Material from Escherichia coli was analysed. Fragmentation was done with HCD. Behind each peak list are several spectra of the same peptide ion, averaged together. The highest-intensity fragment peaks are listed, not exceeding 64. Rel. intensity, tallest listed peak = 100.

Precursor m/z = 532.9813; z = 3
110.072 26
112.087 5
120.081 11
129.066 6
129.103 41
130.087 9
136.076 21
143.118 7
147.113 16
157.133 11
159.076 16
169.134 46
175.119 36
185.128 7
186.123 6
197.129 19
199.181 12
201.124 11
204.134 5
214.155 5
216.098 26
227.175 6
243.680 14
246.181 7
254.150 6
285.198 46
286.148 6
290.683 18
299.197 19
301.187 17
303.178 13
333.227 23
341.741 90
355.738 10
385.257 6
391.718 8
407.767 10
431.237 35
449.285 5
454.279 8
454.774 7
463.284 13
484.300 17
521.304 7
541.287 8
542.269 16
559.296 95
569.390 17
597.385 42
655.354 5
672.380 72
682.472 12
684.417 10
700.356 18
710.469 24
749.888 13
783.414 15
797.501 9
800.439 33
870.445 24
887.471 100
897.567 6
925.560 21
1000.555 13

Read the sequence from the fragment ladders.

Precursor neutral mass is 1595.922 Da (m/z 532.9813, charge state 3+).

The y series is read from the C-terminus and starts from water plus a proton (19.018):
y1 175.119: +156.101 = R
y2 303.178: +128.059 = Q
y3 431.237: +128.059 = Q
y4 559.296: +128.059 = Q
y5 672.380: +113.084 = L/I
y6 800.439: +128.059 = Q
y7 887.471: +87.032 = S
y8 1000.555: +113.084 = L/I
Spacing between the final y ion and MH+: 596.37 = a gap of unknown composition

Take a proton (1.007) as the start and read the b series from the N-terminus:
b 484.300: +483.293 = a gap of unknown composition
b 597.385: +113.085 = L/I
b 710.469: +113.084 = L/I
b 797.501: +87.032 = S
b 925.560: +128.059 = Q

Result: {483.293}LLSQLQQQR, incomplete where a mass is shown. L stands for leucine or isoleucine, which have the same mass.

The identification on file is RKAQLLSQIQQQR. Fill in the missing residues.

- RKAQ: calculated 483.292, observed 483.293
Its calculated mass is 1595.922 Da, and the precursor gives 1595.922.

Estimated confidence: almost certain
Marked peaks: 175.119 -> y1 +R | 303.178 -> y2 +Q | 431.237 -> y3 +Q | 559.296 -> y4 +Q | 672.380 -> y5 +I | 800.439 -> y6 +Q | 887.471 -> y7 +S | 1000.555 -> y8 +L | 484.300 -> b4 | 597.385 -> b5 +L | 299.197 -> b5^2 | 710.469 -> b6 +L | 355.738 -> b6^2 | 797.501 -> b7 +S | 925.560 -> b8 +Q | 463.284 -> b8^2 | 541.287 -> y4-H2O | 542.269 -> y4-NH3 | 655.354 -> y5-NH3 | 783.414 -> y6-NH3 | 870.445 -> y7-NH3 | 290.683 -> b5-NH3^2 | 454.279 -> b8-H2O^2 | 454.774 -> b8-NH3^2 | 569.390 -> a5 | 682.472 -> a6 | 897.567 -> a8 | 199.181 -> internal LL-CO | 201.124 -> internal LS | 216.098 -> internal SQ | 227.175 -> internal LL | 112.087 -> imm R-NH3